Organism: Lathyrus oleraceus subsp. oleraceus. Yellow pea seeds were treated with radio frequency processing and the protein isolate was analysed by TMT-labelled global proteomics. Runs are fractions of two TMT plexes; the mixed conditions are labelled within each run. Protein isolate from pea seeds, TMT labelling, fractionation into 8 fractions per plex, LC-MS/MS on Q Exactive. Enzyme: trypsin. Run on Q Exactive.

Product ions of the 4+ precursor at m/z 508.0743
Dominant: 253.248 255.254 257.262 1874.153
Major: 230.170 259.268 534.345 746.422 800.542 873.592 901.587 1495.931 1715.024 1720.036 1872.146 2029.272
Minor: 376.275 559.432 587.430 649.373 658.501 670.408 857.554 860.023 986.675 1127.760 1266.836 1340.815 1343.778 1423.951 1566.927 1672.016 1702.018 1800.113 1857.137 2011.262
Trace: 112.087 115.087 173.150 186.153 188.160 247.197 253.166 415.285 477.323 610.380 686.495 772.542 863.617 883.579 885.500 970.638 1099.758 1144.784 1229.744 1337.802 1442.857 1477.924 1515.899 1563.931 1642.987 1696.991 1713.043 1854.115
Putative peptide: (+229.16)-K(+229.16)VNTLIRPDGTK(+229.16), probability 99%
Modifications: a TMT 6/10/11-plex tag on the N-terminus, a TMT 6/10/11-plex tag on K1 and a TMT 6/10/11-plex tag on K12
Calculated monoisotopic mass: 2028.2664 Da
Explained intensity: 36%
Bonds covered: 10 of 11
Stretches of unproven order: none
Labelled peaks: {"imm. R-NH3": 112.087, "intact tag": 230.170, "y1+": 376.275, "y2+": 477.323, "y3+": 534.345, "a1+": 559.432, "b1+": 587.430, "y4+": 649.373, "a2+": 658.501, "b2+": 686.495, "y5+": 746.422, "a3+": 772.542, "b3+": 800.542, "a4+": 873.592, "b4-H2O+": 883.579, "y6-NH3+": 885.500, "b4+": 901.587, "a6+": 1099.758, "b6+": 1127.760, "y9+": 1229.744, "b7-NH3+": 1266.836, "y10+": 1343.778, "y11+": 1442.857, "b9-H2O+": 1477.924, "b9+": 1495.931, "prec+": 2029.272}